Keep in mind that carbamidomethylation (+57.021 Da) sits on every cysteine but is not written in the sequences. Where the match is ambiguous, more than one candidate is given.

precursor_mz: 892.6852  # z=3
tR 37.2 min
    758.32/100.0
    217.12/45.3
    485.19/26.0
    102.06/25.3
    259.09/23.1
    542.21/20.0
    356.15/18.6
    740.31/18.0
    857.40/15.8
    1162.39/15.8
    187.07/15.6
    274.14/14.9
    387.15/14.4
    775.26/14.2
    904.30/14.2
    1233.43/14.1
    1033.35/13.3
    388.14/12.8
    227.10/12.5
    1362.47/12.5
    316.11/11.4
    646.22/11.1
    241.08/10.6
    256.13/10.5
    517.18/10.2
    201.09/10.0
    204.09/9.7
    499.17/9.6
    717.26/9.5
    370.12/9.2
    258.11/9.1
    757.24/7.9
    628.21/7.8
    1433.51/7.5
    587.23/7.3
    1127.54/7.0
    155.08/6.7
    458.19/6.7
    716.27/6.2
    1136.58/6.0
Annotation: 102.06 (a1), 155.08 (int(GP)), 187.07 (int(GE)), 201.09 (int(EA)), 217.12 (y2), 227.10 (int(PE)), 241.08 (b2-H2O), 256.13 (y3-H2O), 258.11 (int(EAG)), 259.09 (b2), 274.14 (y3), 316.11 (int(GEE)), 356.15 (int(PEE)), 370.12 (b3-H2O), 387.15 (int(EAGE)), 388.14 (b3), 485.19 (int(PEEE)), 499.17 (b4-H2O), 517.18 (b4), 542.21 (int(PEEEG)), 628.21 (b5-H2O), 646.22 (b5), 740.31 (y7-H2O), 758.32 (y7), 775.26 (b6), 857.40 (y8), 904.30 (b7), 1033.35 (b8), 1162.39 (b9), 1233.43 (b10), 1362.47 (b11), 1433.51 (b12)
ID: EEEEEEEEEAEAGEEAVPEEEGPT (prob. 99%)
PTMs: none
Formula: C107H158N24O56
Theoretical neutral mass: 2675.0253 Da
Intensity explained: 90%
From protein: Chromogranin-A (CHGA, P10645)
Residues: 228-251
Protein's organism: Homo sapiens
Residues whose order the peaks leave open: G13-A16, P18-E21, P23-T24

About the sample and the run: organism=Homo sapiens. Conditions of this sample: genotype: wild type. Note that the peptides were measured with no protease digestion. Mass spectrometer used: Orbitrap Exploris 480.